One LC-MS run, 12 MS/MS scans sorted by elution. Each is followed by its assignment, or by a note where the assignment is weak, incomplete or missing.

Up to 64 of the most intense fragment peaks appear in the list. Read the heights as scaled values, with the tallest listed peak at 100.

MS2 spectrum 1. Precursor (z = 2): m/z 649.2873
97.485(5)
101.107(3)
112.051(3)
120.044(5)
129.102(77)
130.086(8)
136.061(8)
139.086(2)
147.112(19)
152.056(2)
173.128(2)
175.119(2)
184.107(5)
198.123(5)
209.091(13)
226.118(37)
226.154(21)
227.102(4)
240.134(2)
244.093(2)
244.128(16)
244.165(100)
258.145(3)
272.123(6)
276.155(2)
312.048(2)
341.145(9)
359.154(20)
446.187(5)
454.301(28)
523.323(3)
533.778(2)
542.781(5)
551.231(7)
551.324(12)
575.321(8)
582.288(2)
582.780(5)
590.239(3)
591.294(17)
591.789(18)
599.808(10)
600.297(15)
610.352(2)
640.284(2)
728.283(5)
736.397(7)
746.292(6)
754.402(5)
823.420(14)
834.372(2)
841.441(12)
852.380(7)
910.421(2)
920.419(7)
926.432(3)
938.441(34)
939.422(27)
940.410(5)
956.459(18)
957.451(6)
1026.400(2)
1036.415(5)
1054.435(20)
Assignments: 101.107: imm K, 129.102: y1-H2O, 130.086: y1-NH3, 147.112: y1, 226.118: b2-H2O, 226.154: y2-H2O, 227.102: b2-NH3, 244.128: b2, 244.165: y2, 341.145: b3-H2O, 359.154: b3, 446.187: b4, 454.301: y4, 523.323: y5-H3PO4, 542.781: y11-H3PO4 2+, 590.239: b6, 600.297: parent-H3PO4 2+, 610.352: y6-H3PO4, 640.284: parent-H2O 2+, 746.292: b8-H3PO4, 754.402: y8-H3PO4, 834.372: y8-H2O, 841.441: y9-H3PO4, 852.380: y8, 939.422: y9, 956.459: y10-H3PO4, 1054.435: y10
Leading candidate: DKDSGSSS(ph)PLPK, probability 0.85; or DKDSGSS(ph)SPLPK, probability 0.15
Localization is not certain.
Calculated mass: 1296.5599 Da; Error: +0.1 ppm

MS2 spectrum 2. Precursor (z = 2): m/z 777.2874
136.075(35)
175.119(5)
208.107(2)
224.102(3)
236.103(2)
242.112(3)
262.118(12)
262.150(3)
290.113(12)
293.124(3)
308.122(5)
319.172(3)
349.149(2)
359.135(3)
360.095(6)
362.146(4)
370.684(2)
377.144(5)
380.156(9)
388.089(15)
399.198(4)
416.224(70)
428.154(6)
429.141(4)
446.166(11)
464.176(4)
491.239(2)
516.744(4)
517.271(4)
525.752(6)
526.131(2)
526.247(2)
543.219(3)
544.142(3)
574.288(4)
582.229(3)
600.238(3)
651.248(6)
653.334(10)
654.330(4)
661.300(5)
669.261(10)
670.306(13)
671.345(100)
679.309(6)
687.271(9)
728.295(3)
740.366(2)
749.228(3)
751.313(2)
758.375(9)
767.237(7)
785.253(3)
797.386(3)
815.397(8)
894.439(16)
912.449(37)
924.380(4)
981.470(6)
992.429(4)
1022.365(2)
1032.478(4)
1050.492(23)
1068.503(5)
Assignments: 136.075: imm Y, 175.119: y1, 224.102: int. PGS-H2O, 242.112: int. PGS, 262.150: y2, 290.113: b3-H3PO4, 308.122: int. GYS, 319.172: y3, 360.095: a3, 370.684: y8-H2O 2+, 377.144: b4-H3PO4, 388.089: b3, 399.198: y4-NH3, 416.224: y4, 491.239: y11-H3PO4 2+, 517.271: y5, 544.142: b5-H3PO4, 574.288: y6, 653.334: y7-H2O, 671.345: y7, 728.295: parent-H3PO4 2+, 740.366: y8-H2O, 758.375: y8, 785.253: b8-H3PO4, 797.386: y9-H2O, 815.397: y9, 894.439: y10-H2O, 912.449: y10, 981.470: y11-H3PO4, 1068.503: y12-H3PO4
Leading candidate: S(ph)GYSS(ph)PGSPGTPGSR, probability 0.85; or SGYS(ph)S(ph)PGSPGTPGSR, probability 0.10
Localization is not certain.
Calculated mass: 1552.5596 Da; Error: +0.4 ppm

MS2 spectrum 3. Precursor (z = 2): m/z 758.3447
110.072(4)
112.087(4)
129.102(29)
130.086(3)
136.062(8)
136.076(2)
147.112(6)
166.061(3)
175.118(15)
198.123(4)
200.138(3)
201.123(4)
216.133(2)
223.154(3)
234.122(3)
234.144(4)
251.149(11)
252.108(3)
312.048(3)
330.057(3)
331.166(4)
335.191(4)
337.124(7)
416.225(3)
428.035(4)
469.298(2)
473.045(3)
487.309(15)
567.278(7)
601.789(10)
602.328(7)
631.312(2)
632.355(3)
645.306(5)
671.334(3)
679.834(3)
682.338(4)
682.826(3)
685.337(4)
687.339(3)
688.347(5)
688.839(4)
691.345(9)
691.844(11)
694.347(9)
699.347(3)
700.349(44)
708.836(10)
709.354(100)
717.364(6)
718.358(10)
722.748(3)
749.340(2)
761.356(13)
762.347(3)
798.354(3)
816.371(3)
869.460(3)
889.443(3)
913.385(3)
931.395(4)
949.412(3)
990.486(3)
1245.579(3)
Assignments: 112.087: imm R-NH3, 175.118: y1, 198.123: b2-H2O, 201.123: int. SI, 216.133: b2, 469.298: y4-H2O, 487.309: y4, 567.278: y10 2+, 601.789: y11-H3PO4 2+, 645.306: y12-H3PO4 2+, 699.347: y6-H2O, 709.354: parent-H3PO4 2+, 717.364: y6, 749.340: parent-H2O 2+, 816.371: b8-H3PO4, 931.395: b9-H3PO4
Leading candidate: KSS(ph)TSIDDDVGRR, probability 0.95
Calculated mass: 1514.6726 Da; Error: +1.5 ppm

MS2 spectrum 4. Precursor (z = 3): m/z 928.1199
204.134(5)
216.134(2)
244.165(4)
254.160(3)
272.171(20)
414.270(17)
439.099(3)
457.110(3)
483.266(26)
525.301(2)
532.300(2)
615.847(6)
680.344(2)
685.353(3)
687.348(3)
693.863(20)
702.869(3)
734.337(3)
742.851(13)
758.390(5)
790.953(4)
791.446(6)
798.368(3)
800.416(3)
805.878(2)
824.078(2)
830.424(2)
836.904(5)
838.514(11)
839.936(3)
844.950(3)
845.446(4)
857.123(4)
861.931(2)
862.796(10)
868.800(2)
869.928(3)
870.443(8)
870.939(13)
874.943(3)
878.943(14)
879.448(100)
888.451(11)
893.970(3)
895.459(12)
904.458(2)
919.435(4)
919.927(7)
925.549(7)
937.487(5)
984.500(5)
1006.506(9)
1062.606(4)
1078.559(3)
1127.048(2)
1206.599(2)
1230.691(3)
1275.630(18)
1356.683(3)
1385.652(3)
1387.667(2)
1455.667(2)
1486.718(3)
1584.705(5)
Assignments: 204.134: y2, 216.134: b2, 414.270: y4, 525.301: y5-NH3, 615.847: y12 2+, 687.348: b6, 790.953: y16-H3PO4 2+, 800.416: b7, 838.514: y8, 839.936: y16 2+, 895.459: parent-H3PO4 3+, 925.549: y9, 937.487: b8, 1006.506: b9-H3PO4, 1062.606: y10, 1230.691: y12, 1385.652: b12
Leading candidate: SKSQQQLHS(ph)PALS(ph)PAHSPAKQPLGK, probability 0.99
Calculated mass: 2781.3364 Da; Error: +0.5 ppm

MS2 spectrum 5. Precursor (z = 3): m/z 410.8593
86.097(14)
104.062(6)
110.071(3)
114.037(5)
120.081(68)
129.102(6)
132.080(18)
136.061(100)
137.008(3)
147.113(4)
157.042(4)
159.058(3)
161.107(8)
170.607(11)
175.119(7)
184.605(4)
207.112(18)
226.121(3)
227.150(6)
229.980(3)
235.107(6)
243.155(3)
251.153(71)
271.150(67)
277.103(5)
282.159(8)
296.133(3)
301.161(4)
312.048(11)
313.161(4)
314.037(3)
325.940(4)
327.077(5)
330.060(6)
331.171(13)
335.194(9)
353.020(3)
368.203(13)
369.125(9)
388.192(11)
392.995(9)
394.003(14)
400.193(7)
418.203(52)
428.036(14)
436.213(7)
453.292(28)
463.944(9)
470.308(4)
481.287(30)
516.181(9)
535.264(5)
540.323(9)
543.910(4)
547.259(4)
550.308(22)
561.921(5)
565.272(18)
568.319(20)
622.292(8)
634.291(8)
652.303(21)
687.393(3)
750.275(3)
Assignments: 86.097: imm L/I, 120.081: imm F, 175.119: y1, 184.605: b4 2+, 207.112: int. SF-CO, 235.107: int. SF, 243.155: a3, 271.150: b3, 331.171: y3-H3PO4, 368.203: b4, 418.203: y4-H3PO4, 453.292: a5, 481.287: b5, 516.181: y4, 540.323: a6, 550.308: b6-H2O, 565.272: y5-H3PO4, 568.319: b6, 652.303: y6-H3PO4, 750.275: y6
Leading candidate: RGGPISFSSS(ph)R, probability 0.60; or RGGPISFSS(ph)SR, probability 0.30
Localization is not certain.

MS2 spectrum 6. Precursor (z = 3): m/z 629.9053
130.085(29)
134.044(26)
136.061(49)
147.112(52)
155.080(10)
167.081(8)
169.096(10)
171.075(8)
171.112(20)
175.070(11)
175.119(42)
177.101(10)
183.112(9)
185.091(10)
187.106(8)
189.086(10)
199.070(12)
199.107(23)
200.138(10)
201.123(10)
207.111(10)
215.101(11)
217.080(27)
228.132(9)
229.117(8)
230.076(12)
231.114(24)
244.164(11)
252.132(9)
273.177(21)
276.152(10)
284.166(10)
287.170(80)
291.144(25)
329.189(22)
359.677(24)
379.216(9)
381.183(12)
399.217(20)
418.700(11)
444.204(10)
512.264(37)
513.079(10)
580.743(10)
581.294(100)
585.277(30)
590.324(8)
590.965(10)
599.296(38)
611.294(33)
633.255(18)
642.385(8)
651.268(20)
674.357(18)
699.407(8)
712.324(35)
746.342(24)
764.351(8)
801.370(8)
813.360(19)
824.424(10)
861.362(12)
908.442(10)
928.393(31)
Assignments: 130.085: y1-NH3, 147.112: y1, 189.086: a2, 199.070: b2-H2O, 217.080: b2, 284.166: y2, 291.144: y5-H3PO4 2+, 512.264: y4, 581.294: y5-H3PO4, 651.268: b6-H3PO4, 712.324: y6-H3PO4, 764.351: b7-H3PO4, 813.360: y7-H3PO4, 928.393: y8-H3PO4
Leading candidate: ESVHES(ph)IDTMS(ph)PMHK, probability 0.85; or ES(ph)VHESIDTMS(ph)PMHK, probability 0.10
Localization is not certain.
Calculated mass: 1886.6981 Da; Error: -2.1 ppm

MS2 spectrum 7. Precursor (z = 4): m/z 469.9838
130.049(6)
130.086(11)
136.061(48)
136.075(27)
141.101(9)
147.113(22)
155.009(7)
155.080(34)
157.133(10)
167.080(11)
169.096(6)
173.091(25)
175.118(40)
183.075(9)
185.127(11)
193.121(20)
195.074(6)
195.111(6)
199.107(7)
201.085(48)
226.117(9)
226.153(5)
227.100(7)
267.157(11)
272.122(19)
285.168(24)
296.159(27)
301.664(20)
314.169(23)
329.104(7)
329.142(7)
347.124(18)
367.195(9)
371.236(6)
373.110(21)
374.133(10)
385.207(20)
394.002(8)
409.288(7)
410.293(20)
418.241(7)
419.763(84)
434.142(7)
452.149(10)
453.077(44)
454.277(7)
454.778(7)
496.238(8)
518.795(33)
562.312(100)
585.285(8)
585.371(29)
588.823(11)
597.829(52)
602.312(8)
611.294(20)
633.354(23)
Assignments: 157.133: int. AL-CO, 173.091: a2, 175.118: y1, 183.075: b2-H2O, 185.127: int. AL, 199.107: int. PT, 201.085: b2, 272.122: int. AEA, 296.159: b3-H2O, 314.169: b3, 367.195: b4-H2O, 371.236: y6 2+, 385.207: b4, 419.763: y7 2+, 454.277: y8-H3PO4 2+, 454.778: y8-H3PO4 2+ 13C, 496.238: b5-H2O, 518.795: y9-H3PO4 2+, 562.312: y10-H3PO4 2+, 585.285: b6, 585.371: y5, 597.829: y11-H3PO4 2+, 611.294: y10 2+, 633.354: y12-H3PO4 2+
Leading candidate: EALAEAASES(ph)PRPTLVR, probability 0.99
Calculated mass: 1875.9092 Da; Error: -1.6 ppm

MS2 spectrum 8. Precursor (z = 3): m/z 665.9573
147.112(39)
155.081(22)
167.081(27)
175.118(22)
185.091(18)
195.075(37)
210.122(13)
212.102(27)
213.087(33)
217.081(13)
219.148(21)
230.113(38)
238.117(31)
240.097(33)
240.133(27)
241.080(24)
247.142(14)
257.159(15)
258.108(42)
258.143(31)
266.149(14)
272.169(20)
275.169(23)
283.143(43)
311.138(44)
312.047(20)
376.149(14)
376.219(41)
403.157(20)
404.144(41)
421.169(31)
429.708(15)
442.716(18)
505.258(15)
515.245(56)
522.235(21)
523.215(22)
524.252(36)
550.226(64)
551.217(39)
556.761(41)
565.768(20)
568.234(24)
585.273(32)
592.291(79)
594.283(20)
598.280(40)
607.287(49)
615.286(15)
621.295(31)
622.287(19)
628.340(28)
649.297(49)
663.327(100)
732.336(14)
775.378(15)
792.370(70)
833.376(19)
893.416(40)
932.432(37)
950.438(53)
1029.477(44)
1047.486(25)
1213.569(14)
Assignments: 147.112: y1, 155.081: int. PG, 217.081: int. SE, 219.148: int. FV-CO, 230.113: a2, 240.097: b2-H2O, 241.080: b2-NH3, 247.142: int. FV, 257.159: y2-H2O, 258.108: b2, 258.143: y2-NH3, 275.169: y2, 283.143: int. YF-CO, 311.138: int. YF, 376.219: y3, 403.157: b3-H2O, 404.144: b3-NH3, 421.169: b3, 505.258: y4, 515.245: y10-H2O 2+, 524.252: y10 2+, 550.226: b4-H2O, 551.217: b4-NH3, 565.768: y11-H3PO4 2+, 568.234: b4, 592.291: y5, 649.297: b5-H2O, 663.327: y6, 792.370: y7, 893.416: y8, 932.432: y9-H2O, 950.438: y9, 1029.477: y10-H2O, 1047.486: y10
Leading candidate: QEYFVTT(ph)PGTEASETQK, probability 0.95
Calculated mass: 1994.8510 Da; Error: -0.5 ppm

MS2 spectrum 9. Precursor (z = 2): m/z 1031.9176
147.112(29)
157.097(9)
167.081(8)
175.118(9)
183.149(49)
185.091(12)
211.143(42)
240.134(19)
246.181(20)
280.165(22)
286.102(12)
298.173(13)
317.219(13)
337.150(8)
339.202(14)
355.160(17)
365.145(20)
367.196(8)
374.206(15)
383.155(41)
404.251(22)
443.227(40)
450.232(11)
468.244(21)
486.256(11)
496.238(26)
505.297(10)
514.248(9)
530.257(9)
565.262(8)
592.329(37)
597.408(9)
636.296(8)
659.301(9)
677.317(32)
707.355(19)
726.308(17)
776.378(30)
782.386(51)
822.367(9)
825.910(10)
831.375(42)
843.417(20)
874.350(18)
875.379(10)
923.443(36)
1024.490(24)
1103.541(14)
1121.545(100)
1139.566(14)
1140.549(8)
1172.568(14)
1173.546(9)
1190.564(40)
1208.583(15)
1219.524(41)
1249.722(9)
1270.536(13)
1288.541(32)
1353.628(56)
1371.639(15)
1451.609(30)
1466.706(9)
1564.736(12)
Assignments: 147.112: y1, 157.097: int. SP-CO, 167.081: int. SP-H2O, 183.149: int. PL-CO, 185.091: int. SP, 211.143: int. PL, 246.181: y2, 280.165: int. SPL-H2O, 286.102: b3-H2O, 298.173: int. SPL, 317.219: y3, 374.206: int. PLY, 383.155: b4-H2O, 404.251: y4, 486.256: a5, 496.238: b5-H2O, 505.297: y5, 514.248: b5, 592.329: y6, 659.301: b6-H2O, 677.317: b6, 707.355: y7, 726.308: y13-H3PO4 2+, 776.378: y8-H3PO4, 831.375: y15-H3PO4 2+, 874.350: y8, 923.443: y9-H3PO4, 1024.490: y10-H3PO4, 1121.545: y11-H3PO4, 1219.524: y11, 1288.541: y12-H3PO4, 1451.609: y13-H3PO4
Leading candidate: ESSPLYS(ph)PTFS(ph)DSTSAVK, probability 0.99
Calculated mass: 2061.8221 Da; Error: -0.7 ppm

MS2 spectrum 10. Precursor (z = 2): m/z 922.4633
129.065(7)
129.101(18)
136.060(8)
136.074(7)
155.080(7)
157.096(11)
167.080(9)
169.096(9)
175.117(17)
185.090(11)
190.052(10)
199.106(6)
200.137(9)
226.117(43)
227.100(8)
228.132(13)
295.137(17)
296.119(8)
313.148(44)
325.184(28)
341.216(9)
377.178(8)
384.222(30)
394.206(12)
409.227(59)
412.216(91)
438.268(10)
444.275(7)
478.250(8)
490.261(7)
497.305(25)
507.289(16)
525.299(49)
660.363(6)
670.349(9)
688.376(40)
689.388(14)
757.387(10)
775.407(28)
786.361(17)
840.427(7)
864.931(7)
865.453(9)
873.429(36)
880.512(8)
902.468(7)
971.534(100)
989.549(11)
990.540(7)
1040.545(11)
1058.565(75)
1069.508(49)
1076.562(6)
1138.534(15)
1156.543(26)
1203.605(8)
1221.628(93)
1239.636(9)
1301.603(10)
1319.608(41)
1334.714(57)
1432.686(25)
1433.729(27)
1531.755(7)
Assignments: 136.074: imm Y, 157.096: a2, 167.080: b2-H2O, 175.117: y1, 185.090: b2, 200.137: int. QV-CO, 226.117: int. PQ, 228.132: int. QV, 295.137: b3-H2O, 296.119: b3-NH3, 313.148: b3, 325.184: int. PQV, 341.216: int. QVL, 384.222: a4, 394.206: b4-H2O, 409.227: y3, 412.216: b4, 438.268: int. PQVL, 478.250: y4-H3PO4, 497.305: a5, 507.289: b5-H2O, 525.299: b5, 670.349: b6-H2O, 757.387: b7-H2O, 786.361: y6, 971.534: y9-H3PO4, 1058.565: y10-H3PO4, 1069.508: y9, 1138.534: y10-H2O, 1156.543: y10, 1221.628: y11-H3PO4, 1301.603: y11-H2O, 1319.608: y11, 1334.714: y12-H3PO4, 1432.686: y12, 1531.755: y13
Leading candidate: SPQVLYSPVSPLS(ph)PHR, probability 0.99
Calculated mass: 1842.9029 Da; Error: +4.9 ppm

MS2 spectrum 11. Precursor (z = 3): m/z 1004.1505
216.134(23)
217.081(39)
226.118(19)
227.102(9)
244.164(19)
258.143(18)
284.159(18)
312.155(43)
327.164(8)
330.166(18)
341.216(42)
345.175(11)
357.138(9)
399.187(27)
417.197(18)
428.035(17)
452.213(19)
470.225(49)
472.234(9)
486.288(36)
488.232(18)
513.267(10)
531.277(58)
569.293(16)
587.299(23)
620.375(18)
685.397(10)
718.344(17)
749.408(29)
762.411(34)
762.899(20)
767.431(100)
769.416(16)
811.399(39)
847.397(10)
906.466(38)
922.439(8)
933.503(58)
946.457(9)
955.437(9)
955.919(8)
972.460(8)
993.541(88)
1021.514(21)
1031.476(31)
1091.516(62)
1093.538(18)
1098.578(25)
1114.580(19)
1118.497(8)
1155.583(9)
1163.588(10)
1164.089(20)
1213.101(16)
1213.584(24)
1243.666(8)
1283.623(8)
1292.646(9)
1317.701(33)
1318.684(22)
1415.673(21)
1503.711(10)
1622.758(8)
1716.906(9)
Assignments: 216.134: int. SK, 217.081: b2, 258.143: y2-H2O, 312.155: b3-H2O, 330.166: b3, 345.175: int. SAVS, 399.187: b4-H2O, 417.197: b4, 470.225: b5-H2O, 486.288: y4, 488.232: b5, 569.293: b6-H2O, 587.299: b6, 749.408: y7-H2O, 767.431: y7, 933.503: y9-H3PO4, 1031.476: y9, 1098.578: b12-H3PO4, 1118.497: y10, 1163.588: y23-H3PO4 2+, 1164.089: y23-H3PO4 2+ 13C, 1213.101: y24-H3PO4 2+, 1213.584: y11-H2O, 1317.701: y13-H3PO4, 1415.673: y13, 1716.906: y17-H3PO4
Leading candidate: DTISAVSGGKLS(ph)PSKSPSLSPS(ph)PPSPLEK, probability 0.40; or DTISAVS(ph)GGKLSPSKSPSLSPS(ph)PPSPLEK, probability 0.20; or DTISAVSGGKLS(ph)PSKSPSLSPSPPS(ph)PLEK, probability 0.10; or DTISAVSGGKLSPSKS(ph)PSLSPS(ph)PPSPLEK, probability 0.05; or none of these, probability 0.25
Localization is not certain.

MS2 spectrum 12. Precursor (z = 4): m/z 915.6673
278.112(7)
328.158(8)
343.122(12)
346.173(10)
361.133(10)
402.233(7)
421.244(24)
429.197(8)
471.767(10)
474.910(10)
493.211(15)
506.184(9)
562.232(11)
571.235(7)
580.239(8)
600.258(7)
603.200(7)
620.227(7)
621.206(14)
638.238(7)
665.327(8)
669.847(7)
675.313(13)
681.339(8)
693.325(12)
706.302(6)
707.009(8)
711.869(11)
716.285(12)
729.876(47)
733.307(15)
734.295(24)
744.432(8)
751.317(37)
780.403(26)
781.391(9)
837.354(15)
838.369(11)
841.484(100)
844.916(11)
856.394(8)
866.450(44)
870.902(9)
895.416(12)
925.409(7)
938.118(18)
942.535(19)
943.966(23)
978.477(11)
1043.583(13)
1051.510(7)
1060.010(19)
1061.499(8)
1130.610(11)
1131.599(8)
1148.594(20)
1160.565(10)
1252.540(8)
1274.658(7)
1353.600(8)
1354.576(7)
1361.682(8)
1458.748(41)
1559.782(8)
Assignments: 278.112: int. YN, 343.122: b4-H2O, 346.173: int. PTF, 361.133: b4, 421.244: y8 2+, 429.197: int. PTET, 471.767: y9 2+, 493.211: int. PTFM(ox), 506.184: b5-H2O, 580.239: int. PTFM(ox)S, 620.227: b6-H2O, 621.206: b6-NH3, 638.238: b6, 681.339: y14 2+, 693.325: int. PTFM(ox)SL, 729.876: y15 2+, 733.307: b7-H2O, 734.295: b7-NH3, 744.432: y7, 751.317: b7, 780.403: y16 2+, 841.484: y8, 844.916: y17 2+, 942.535: y9, 943.966: y19 2+, 978.477: y20-H3PO4 2+, 1043.583: y10, 1060.010: y21-H3PO4 2+, 1130.610: y11, 1274.658: y13, 1361.682: y14, 1458.748: y15, 1559.782: y16
Leading candidate: SGSEYNLPTFM(ox)SLYS(ph)PTETPSGSSTTPSSGRPLK, probability 0.90
Calculated mass: 3658.6386 Da; Error: +0.4 ppm

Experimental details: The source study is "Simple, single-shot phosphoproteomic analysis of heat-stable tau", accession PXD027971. The study's record names Macaca mulatta and Rattus norvegicus. Recorded for this sample: material: dorsolateral prefrontal cortex; time: 25.3 years of age; age group: aged; extract: heat-stable fraction, TiO2 phosphopeptide enrichment. The protease used was trypsin. Acquisition was done on Q Exactive.